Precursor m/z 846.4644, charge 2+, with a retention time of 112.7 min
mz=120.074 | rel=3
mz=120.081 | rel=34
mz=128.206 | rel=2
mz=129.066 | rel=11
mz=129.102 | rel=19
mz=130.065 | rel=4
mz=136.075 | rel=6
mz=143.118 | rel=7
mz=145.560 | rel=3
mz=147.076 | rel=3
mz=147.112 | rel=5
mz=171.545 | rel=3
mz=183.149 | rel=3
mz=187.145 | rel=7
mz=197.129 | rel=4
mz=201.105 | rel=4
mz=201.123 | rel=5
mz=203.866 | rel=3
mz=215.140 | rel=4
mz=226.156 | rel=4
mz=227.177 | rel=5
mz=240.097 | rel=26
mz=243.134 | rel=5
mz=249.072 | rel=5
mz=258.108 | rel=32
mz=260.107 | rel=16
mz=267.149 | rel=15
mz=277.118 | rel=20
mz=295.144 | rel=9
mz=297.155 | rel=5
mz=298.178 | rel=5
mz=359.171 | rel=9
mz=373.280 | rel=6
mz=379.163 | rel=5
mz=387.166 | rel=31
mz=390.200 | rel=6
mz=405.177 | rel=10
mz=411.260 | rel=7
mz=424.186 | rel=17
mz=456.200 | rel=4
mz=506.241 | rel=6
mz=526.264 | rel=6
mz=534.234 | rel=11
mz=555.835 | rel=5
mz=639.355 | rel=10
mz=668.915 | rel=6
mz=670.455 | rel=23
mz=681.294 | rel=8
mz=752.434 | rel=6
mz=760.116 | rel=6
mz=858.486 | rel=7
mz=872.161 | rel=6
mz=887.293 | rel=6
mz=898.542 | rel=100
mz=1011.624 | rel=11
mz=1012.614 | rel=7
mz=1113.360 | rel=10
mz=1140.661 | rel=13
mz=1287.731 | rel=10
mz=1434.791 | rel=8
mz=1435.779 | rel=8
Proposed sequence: EQFFEIPMPSIILK, secure, 99%
Molecular formula: C81H126N16O21S
Calculated mass: 1690.9004 Da
Share of listed intensity explained: 71%
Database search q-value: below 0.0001
Protein's organism: Mus musculus
Neutral mass: 1690.914 Da
Order not fixed by the main ion series: E1-Q2, P7-M8, P9-I11
Assignments:
m/z 898.542: y8
m/z 120.081: imm(F)
m/z 258.108: b2
m/z 387.166: b3-H2O
m/z 240.097: b2-H2O
m/z 670.455: y6
m/z 277.118: int(FE)
m/z 129.102: y1-H2O
m/z 424.186: int(FFE)
m/z 267.149: int(FF-CO)
m/z 1140.661: y10
m/z 1011.624: y9
m/z 534.234: b4-H2O
m/z 639.355: int(PMPSII)
m/z 1287.731: y11
m/z 405.177: b3
m/z 295.144: int(FF)
m/z 681.294: b5
m/z 1434.791: y12
m/z 411.260: int(PSII)
m/z 373.280: y3
m/z 390.200: int(FEI)
m/z 526.264: int(PMPSI)
m/z 298.178: int(PSI)
m/z 201.123: int(SI)
m/z 243.134: int(EI)
m/z 227.177: int(II)
m/z 147.112: y1
m/z 215.140: int(EI-CO)

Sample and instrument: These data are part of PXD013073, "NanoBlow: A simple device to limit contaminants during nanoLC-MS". The sample analysed here came from Mus musculus. Protease for the digest: trypsin. Run on Q Exactive, fragmented with HCD.